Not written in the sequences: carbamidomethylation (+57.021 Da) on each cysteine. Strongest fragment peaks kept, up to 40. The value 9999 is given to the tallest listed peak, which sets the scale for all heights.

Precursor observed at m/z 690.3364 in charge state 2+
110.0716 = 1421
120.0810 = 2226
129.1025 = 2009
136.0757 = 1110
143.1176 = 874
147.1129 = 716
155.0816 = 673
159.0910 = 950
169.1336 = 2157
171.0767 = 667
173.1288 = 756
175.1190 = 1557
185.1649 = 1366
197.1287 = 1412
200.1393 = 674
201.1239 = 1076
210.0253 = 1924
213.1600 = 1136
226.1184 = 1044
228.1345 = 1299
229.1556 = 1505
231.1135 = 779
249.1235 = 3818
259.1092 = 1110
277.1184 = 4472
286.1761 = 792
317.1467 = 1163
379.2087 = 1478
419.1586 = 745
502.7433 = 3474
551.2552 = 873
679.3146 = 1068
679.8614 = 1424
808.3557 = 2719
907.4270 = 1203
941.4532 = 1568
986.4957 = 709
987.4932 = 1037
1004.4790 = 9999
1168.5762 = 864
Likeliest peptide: EFVPVEQGDGFR
Estimated probability: 0.90
Competing matches: none close
Formula: C62H90N16O20
Calculated monoisotopic mass: 1378.6517 Da
Protein match: Electron transfer flavoprotein-ubiquinone oxidoreductase, mitochondrial (ETFDH, Q16134)
Residues: 567-578
Species: Homo sapiens
Order not shown by the fragments: E1-F2, G8-D9, G10-F11
Annotated peaks:
| m/z | ion |
|---|---|
| 120.0810 | immonium F |
| 169.1336 | int VP-CO |
| 175.1190 | y1 |
| 197.1287 | int VP |
| 249.1235 | a2 |
| 259.1092 | b2-H2O |
| 277.1184 | b2 |
| 379.2087 | y3 |
| 502.7433 | y9++ |
| 551.2552 | y5 |
| 679.3146 | y6 |
| 808.3557 | y7 |
| 907.4270 | y8 |
| 1004.4790 | y9 |

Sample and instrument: The sample analysed here came from Homo sapiens. The sample: material: lung tissue; clinical group: lung adenocarcinoma tumor; method: nanoLC-MS/MS, Q Exactive Plus, data-dependent, label-free. Note that fragmentation was by HCD.